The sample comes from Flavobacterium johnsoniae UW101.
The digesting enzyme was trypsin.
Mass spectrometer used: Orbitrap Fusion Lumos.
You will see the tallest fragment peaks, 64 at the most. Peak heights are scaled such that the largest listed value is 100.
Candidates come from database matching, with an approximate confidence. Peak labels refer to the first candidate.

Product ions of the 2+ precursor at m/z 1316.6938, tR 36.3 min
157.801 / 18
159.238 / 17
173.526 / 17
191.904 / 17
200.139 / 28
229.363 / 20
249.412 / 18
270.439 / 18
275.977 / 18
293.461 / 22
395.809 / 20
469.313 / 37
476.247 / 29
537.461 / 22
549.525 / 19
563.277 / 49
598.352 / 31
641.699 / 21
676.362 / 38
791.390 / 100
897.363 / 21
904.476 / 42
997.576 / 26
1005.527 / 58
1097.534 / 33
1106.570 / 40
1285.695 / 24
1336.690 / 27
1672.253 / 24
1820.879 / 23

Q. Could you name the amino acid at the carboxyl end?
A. That is lysine (K).

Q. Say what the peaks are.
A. 476.247 = y4 | 563.277 = y5 | 676.362 = y6 | 791.390 = y7 | 904.476 = y8 | 1005.527 = y9 | 1106.570 = y10 | 1820.879 = y17 | 469.313 = b4 | 598.352 = b5 | 997.576 = b9 | 1285.695 = b12 | 200.139 = a2

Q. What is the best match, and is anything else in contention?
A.
1. NIKLETLNASSNQLTTIDLSNNTK, 0.99